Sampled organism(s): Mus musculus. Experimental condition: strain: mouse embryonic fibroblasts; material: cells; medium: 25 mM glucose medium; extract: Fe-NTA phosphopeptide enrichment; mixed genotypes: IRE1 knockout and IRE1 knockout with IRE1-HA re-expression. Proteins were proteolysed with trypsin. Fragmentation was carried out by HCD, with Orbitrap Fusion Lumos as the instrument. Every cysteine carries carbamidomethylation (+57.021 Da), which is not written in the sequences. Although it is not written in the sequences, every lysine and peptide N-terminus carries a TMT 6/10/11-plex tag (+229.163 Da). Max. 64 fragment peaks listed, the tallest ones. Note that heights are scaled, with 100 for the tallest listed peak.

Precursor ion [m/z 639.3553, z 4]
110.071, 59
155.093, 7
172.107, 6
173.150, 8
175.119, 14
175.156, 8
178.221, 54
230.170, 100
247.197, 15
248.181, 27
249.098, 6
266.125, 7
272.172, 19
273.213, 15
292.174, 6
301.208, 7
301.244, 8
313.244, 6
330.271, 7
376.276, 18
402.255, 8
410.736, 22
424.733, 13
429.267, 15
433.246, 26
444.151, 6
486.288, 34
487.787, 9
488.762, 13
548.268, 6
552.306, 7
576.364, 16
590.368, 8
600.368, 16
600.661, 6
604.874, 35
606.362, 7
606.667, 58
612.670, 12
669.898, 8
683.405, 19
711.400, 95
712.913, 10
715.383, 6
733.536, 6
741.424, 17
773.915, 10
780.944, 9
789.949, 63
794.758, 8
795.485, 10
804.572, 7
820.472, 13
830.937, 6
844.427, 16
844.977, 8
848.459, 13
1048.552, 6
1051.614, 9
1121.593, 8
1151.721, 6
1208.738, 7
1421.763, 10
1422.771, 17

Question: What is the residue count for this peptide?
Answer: Residue count: 18.

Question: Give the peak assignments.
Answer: H immonium 110.071 | cleaved tag 230.170 | int(QH) 266.125 | a1 273.213 | b1 301.208 | y1 376.276 | b6^2+ 424.733 | b2 429.267 | b3 486.288 | b7^2+ 488.762 | y6^2+ 576.364 | y7^2+ 604.874 | a5 683.405 | b5 711.400 | y9^2+ 712.913 | y2 733.536 | y10^2+ 741.424 | y11-H2O^2+ 780.944 | y11^2+ 789.949 | y3 804.572 | y12-H2O^2+ 844.977 | b6 848.459 | y6 1151.721 | y7 1208.738

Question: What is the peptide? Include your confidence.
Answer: AQGPQHQPGSEGPSYAKK
How sure: very high

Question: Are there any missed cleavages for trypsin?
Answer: Uncut after K17; total 1.

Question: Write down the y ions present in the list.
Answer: y1, y2, y3, y6, y7, y9, y10 and y11.